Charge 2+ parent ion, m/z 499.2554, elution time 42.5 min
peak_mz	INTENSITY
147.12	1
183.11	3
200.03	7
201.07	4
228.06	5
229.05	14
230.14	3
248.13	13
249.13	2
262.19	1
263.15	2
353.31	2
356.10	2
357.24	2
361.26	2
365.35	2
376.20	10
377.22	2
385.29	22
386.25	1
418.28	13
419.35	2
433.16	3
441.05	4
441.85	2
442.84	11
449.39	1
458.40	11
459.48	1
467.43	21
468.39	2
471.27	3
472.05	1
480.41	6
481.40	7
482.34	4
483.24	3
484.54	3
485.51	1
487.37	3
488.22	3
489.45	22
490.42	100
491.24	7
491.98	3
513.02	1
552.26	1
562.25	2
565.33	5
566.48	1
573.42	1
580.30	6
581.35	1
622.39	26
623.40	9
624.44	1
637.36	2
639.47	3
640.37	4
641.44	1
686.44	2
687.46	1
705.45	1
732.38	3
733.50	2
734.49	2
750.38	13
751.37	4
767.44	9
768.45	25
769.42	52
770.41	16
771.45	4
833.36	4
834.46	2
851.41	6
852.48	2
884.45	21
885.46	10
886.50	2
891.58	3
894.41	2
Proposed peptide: IDM(+15.99)GFGITK - 0.99
Elemental formula: C44H72N10O14S | Theoretical neutral mass: 996.4950 Da | Bond coverage: 7 of 8 | Order not fixed by the main ion series: G6-I7
Annotated peaks: precursor-18^2 = 490.42, y7 = 769.42, y6 = 622.39, y7^2 = 385.29, y8 = 884.45, y7 isotope = 770.41, b2 = 229.05, y2 = 248.13, b7 = 750.38, y4 = 418.28, y8^2 = 442.84, b3 = 376.20, y8 isotope = 885.46, y6 isotope = 623.40, b5 = 580.30, b8 = 851.41, y5 = 565.33, b8-18 = 833.36, b7-18 = 732.38, b4 = 433.16, b3 isotope = 377.22, y4 isotope = 419.35, b8-18 isotope = 834.46, b8 isotope = 852.48, b7-18 isotope = 733.50, b5 isotope = 581.35, y5 isotope = 566.48

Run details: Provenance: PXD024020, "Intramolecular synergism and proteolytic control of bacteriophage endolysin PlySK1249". The study covers Streptococcus agalactiae FSL S3-026 and Streptococcus dysgalactiae subsp. equisimilis SK1249. The peptides come from proteins digested with trypsin. Fragment tolerance: 0.5 m/z.